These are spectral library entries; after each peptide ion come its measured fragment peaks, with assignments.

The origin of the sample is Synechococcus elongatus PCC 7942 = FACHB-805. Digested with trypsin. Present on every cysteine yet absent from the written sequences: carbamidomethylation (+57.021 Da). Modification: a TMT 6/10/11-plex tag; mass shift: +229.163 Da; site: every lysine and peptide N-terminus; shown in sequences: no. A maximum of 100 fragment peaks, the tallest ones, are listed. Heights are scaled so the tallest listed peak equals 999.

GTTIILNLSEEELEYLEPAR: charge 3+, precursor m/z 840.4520
110.0719	433	?
120.0812	253	?
136.0760	195	Y immonium
141.1024	43	internal PA-CO
158.0927	52	y1-NH3
169.0976	62	internal PA
175.1193	354	y1
183.1132	63	internal LS-H2O
187.0718	80	?
189.0873	46	internal SE-CO
197.1289	50	internal TI-H2O
200.1398	61	internal LN-CO
201.1237	45	internal LS
213.0875	40	?
215.1395	47	internal TI
217.0823	96	internal SE
225.0986	79	?
228.1348	205	internal LN
229.1300	53	y2-NH3
230.1707	364	whole tag
237.1349	57	?
241.0823	93	internal EE-H2O
242.1500	40	?
243.1344	118	internal EL
248.1811	124	?
249.1600	40	?
258.1089	69	?
259.0929	152	internal EE
263.1032	40	?
293.1136	40	internal EY
297.1562	56	?
325.1989	39	y3-H2O
326.1829	213	y3-NH3
331.2188	47	?
341.2187	68	internal ILN
343.2093	738	y3
346.1249	67	internal SEE
348.2239	65	?
354.1661	51	internal EEL-H2O
357.2294	143	?
359.2131	110	?
372.1765	45	internal EEL
376.2762	315	?
386.2268	73	?
388.2397	41	b2
406.1978	39	internal LEY
414.7736	114	?
451.7473	51	?
452.2484	56	?
454.2416	48	y4-H2O
471.7954	63	?
472.2521	300	y4
472.2955	72	?
489.2878	232	b3
489.3603	231	?
508.2894	62	?
508.7914	84	?
528.3376	126	?
544.3094	43	?
562.8481	37	?
574.3772	128	a4
576.3923	511	?
584.3626	45	b4-H2O
585.3355	172	y5
601.3396	209	?
602.3723	820	b4
687.4614	73	a5
700.4083	201	?
713.4513	319	?
715.4556	999	b5
727.4749	157	?
748.3992	312	y6
771.4454	458	?
812.5198	92	?
828.5396	434	b6
877.4424	258	y7
883.5588	56	?
902.4863	342	?
903.4891	364	?
914.5869	44	a7
942.5829	443	b7
990.5265	194	y8
1015.5704	102	?
1016.5736	142	?
1031.6293	43	?
1055.6674	141	b8
1086.6097	73	?
1087.6102	91	?
1119.5698	135	y9
1142.7014	62	b9
1144.6317	42	?
1145.6453	54	?
1146.6554	59	?
1248.6127	124	y10
1273.6743	63	?
1377.6549	94	y11
1464.6870	194	y12
1487.7711	39	?
1488.7743	52	?
1577.7733	40	y13
Est. probability: 98%

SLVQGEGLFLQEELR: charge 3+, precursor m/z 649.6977
110.0717	240	?
112.0874	64	R-NH3 immonium
115.0870	51	?
116.0711	55	?
120.0811	999	F immonium
136.0759	180	?
141.0659	42	?
143.1181	109	internal GL-CO
158.0925	155	y1-NH3
159.0764	50	internal GE-CO
159.0917	44	?
167.0817	42	?
169.0609	61	internal GE-H2O
171.1129	62	internal GL
173.1495	43	?
175.1192	602	y1
186.0873	42	internal QG
187.0715	211	internal GE
193.0973	201	?
197.1287	38	?
199.0716	36	?
212.1029	43	?
229.1185	38	?
230.1705	568	whole tag
233.1650	182	internal LF-CO
240.0979	37	internal QE-H2O
241.0819	48	internal EE-H2O
242.1499	69	internal LQ
244.0930	174	internal GEG
248.1810	696	?
258.1086	51	internal QE
259.0926	36	internal EE
261.1599	64	internal LF
264.1340	59	?
271.1765	95	y2-NH3
288.2032	361	y2
292.1292	91	?
298.1034	37	?
304.1618	205	?
311.1714	36	?
317.2025	224	b1
318.1813	44	internal GLF
328.6709	41	y5-H2O²⁺
329.2102	58	?
343.2537	38	?
355.1249	39	?
357.7213	69	?
369.1403	43	internal QEE-H2O
375.1666	82	?
376.2757	170	?
387.1514	51	internal QEE
389.2180	42	internal FLQ
393.1768	64	?
402.2916	160	a2
417.2459	125	y3
419.1884	43	?
430.2866	649	b2
433.2971	43	?
450.7531	35	?
472.2965	49	?
473.3282	72	?
500.2355	36	internal LQEE
501.3600	126	a3
510.2352	36	?
529.3220	45	?
529.3550	768	b3
532.2729	57	?
538.2303	72	?
546.2887	225	y4
546.3818	92	?
617.3818	97	?
627.2773	85	?
629.4188	72	a4
632.3987	36	?
645.3549	37	?
656.3365	85	y5-H2O
657.3199	141	y5-NH3
657.4131	424	b4
674.3470	452	y5
699.3890	42	?
702.3607	63	?
714.4346	290	b5
732.3894	50	?
761.4429	53	?
787.4312	477	y6
801.4291	73	?
815.4841	67	a6
833.4360	48	?
843.4788	235	b6
883.4772	45	b7-NH3
889.5024	50	?
900.4993	820	b7
934.4996	540	y7
985.5868	96	a8
1005.4854	47	?
1013.5837	182	b8
1047.5859	60	y8
1056.5869	38	?
1104.6060	194	y9
1290.6700	61	y11
Est. probability: 99%

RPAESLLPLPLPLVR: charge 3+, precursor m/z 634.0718
110.0717	317	?
116.0710	44	?
119.0496	80	?
120.0812	276	?
136.0759	999	?
157.1337	42	?
158.0925	70	y1-NH3
159.0918	59	?
173.1497	41	?
175.1192	361	y1
183.1495	532	?
186.0876	57	?
201.1235	48	?
211.1443	339	?
211.6883	191	?
228.1348	54	?
230.1705	427	whole tag
248.1810	805	?
257.1609	63	y2-NH3
301.2084	40	?
304.1616	53	?
308.1970	56	internal PLP
310.2132	52	internal PLV
328.2083	48	?
342.2056	43	b4²⁺
343.2545	39	?
371.7242	113	?
376.2764	120	?
385.7217	360	b5²⁺
386.2723	49	b1
415.2505	48	?
421.2816	71	internal LPLP
427.7644	35	?
428.2665	531	?
430.2503	118	?
433.2960	44	?
441.7729	101	?
442.2636	322	b6²⁺
443.2365	45	?
466.8040	67	?
467.2982	180	y4-NH3
473.3296	63	?
484.3250	325	y4
484.8085	184	?
498.8060	360	b7²⁺
509.3486	161	y9²⁺
509.3749	39	?
516.3378	76	?
525.3403	52	?
543.3341	61	?
547.3326	164	b8²⁺
566.8613	49	?
580.8599	342	?
597.4091	64	y5
603.4024	45	?
603.8746	100	b9²⁺
605.8330	51	?
606.3809	57	?
614.4052	37	?
623.9044	35	?
637.4021	115	?
637.9034	190	?
648.5855	40	?
657.3773	202	?
666.3754	37	b4-NH3
677.4343	36	y6-NH3
683.4053	43	b4
685.3613	41	?
693.9449	41	?
694.4613	918	y6
700.4205	53	?
704.7056	40	?
724.3859	51	?
727.7130	54	?
728.4160	218	?
733.7172	61	?
742.4412	34	a5
751.4671	59	?
752.4235	38	b5-H2O
753.4096	67	b5-NH3
756.3959	106	?
770.4362	124	b5
778.7405	53	?
787.4631	40	?
807.5450	147	y7
820.4004	37	?
855.5237	249	a6
864.1088	71	?
864.4420	130	?
866.4951	53	b6-NH3
883.5204	237	b6
891.4757	67	?
904.5983	712	y8
968.6097	259	a7
996.6044	237	b7
1017.6830	56	y9
1110.7020	46	?
1153.5743	63	?
1172.5692	58	?
1178.7448	74	?
Est. probability: 99%